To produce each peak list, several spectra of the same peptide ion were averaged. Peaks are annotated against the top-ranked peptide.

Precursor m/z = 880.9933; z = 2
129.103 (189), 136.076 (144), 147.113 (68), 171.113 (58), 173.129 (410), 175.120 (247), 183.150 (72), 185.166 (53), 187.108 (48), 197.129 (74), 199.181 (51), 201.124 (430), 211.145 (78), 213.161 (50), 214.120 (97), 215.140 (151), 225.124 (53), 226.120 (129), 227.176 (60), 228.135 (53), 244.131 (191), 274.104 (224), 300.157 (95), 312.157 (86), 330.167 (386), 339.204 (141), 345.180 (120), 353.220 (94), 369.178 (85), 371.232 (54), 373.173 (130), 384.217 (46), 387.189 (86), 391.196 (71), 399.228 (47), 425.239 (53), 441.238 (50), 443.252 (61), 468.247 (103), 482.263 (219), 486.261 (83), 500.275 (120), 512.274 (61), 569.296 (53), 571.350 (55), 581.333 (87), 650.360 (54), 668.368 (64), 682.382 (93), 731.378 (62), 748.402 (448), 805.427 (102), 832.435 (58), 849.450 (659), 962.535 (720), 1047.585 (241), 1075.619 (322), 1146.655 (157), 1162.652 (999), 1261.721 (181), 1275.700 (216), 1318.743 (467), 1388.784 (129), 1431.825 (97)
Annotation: y1 175.120, y3 391.196, y6 748.402, y7 849.450, y8 962.535, y9 1075.619, y10 1162.652, y11 1261.721, y12 1318.743, y13 1431.825, b2 201.124, b3 330.167, b4 443.252, b5 500.275, y6-NH3 731.378, b3-H2O 312.157, b4-H2O 425.239, b5-H2O 482.263, b6-H2O 581.333, b7-H2O 668.368, a2 173.129, internal-LG 171.113, internal-PL-CO 183.150, internal-VS 187.108, internal-IT-H2O 197.129, internal-LI-CO 199.181, internal-PL 211.145, internal-IT 215.140, internal-GVS-H2O 226.120, internal-LI 227.176, internal-GVS 244.131, internal-ELG 300.157, internal-ELGV 399.228
Ranking:
- SIELGVSLITPLFSER (0.99)
Modified residues: none
Formula: C80H133N19O25
Monoisotopic mass: 1759.9720 Da
Intensity explained: 70%
Cleavages seen: 11 of 15
Protein's organism: Escherichia coli

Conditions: The sample under study is from Escherichia coli. Fragmentation technique: HCD.